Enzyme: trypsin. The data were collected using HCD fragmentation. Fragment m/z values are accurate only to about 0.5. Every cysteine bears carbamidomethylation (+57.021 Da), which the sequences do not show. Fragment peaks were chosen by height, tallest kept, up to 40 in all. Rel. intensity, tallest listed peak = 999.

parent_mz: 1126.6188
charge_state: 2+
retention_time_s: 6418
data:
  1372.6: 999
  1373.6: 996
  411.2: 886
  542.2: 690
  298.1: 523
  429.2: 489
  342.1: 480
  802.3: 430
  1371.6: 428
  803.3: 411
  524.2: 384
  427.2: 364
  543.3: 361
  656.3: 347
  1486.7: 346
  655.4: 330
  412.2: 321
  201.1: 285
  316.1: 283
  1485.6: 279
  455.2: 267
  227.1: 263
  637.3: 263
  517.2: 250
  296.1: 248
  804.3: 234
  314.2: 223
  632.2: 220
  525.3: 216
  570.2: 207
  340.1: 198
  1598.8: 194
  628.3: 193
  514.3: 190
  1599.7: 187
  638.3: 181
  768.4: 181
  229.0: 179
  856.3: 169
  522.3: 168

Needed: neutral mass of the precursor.
Neutral mass = 2 × (m/z − 1.00728) = 2251.223 Da.

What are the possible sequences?
DLSLLILLPEDIDGLDQLEK
Posterior probability: 99%
Alternatives: nothing close

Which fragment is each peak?
- 517.2: y4
- 632.2: y5 +D
- 802.3: y7 +GL
- 1371.6: y12
- 856.3: y15^2+ +ILL
- 229.0: b2 +DL
- 316.1: b3 +S
- 429.2: b4 +L
- 542.2: b5 +L
- 655.4: b6 +I
- 768.4: b7 +L
- 298.1: b3-H2O
- 411.2: b4-H2O
- 524.2: b5-H2O
- 637.3: b6-H2O
- 201.1: a2
- 514.3: a5
- 412.2: b4-H2O isotope

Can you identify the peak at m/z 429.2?
The m/z 429.2 peak is b4, meaning the first 4 residues (DLSL), charge 1+.

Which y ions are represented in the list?
y4, y5, y7, y12 and y15.